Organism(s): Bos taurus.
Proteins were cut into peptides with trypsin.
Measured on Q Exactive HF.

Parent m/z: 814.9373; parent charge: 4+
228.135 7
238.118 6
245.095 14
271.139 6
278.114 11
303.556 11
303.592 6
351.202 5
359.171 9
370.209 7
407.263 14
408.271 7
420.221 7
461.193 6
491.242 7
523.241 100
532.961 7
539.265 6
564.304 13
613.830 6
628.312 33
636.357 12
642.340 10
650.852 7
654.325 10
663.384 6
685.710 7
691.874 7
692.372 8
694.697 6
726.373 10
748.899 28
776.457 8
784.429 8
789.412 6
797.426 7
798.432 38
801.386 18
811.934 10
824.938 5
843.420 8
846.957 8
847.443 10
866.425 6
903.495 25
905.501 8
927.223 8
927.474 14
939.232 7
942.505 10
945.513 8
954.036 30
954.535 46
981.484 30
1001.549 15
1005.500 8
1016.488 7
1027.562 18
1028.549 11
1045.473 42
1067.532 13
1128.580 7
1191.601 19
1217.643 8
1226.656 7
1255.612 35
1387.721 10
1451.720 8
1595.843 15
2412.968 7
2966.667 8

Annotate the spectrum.
  420.221 y4
  654.325 y6 +SF
  801.386 y7 +F
  1045.473 y9 +PM[Oxidation]
  523.241 y9(2+)
  1255.612 y11 +PL
  628.312 y11(2+)
  1451.720 y13 +PV
  726.373 y13(2+)
  843.420 b7
  942.505 b8 +V
  564.304 b10(2+) +GQ
  1226.656 b11 +V
  613.830 b11(2+)
  642.340 b12(2+) +G
  691.874 b13(2+) +V
  748.899 b14(2+) +N
  1595.843 b15 +V
  798.432 b15(2+)
  846.957 b16(2+) +P
  903.495 b17(2+) +I
  1001.549 b19(2+) +PV
  981.484 y9-CH4SO
  491.242 y9-CH4SO(2+)
  789.412 b15-H2O(2+)
  351.202 a3
  228.135 int. QV
  245.095 int. PM[Oxidation]
  271.139 int. GVN
  370.209 int. VGVN
  407.263 int. VPIP
  692.372 b13(2+) iso1

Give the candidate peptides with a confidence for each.
  KYSHLVDVGQVGVNVPIPVPLPM[Oxidation]FSFTGSR [secure]

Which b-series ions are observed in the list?
b7, b8, b10, b11, b12, b13, b14, b15, b16, b17 and b19.

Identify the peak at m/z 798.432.
m/z 798.432: b15(2+), the first 15 residues (KYSHLVDVGQVGVNV), charge 2+.

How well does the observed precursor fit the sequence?
By calculation the m/z is 814.9351, which means an error of +2.7 ppm.

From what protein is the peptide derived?
Methylmalonate-semialdehyde/malonate-semialdehyde dehydrogenase [acylating], mitochondrial (ALDH6A1, Q07536), residues 461 to 490.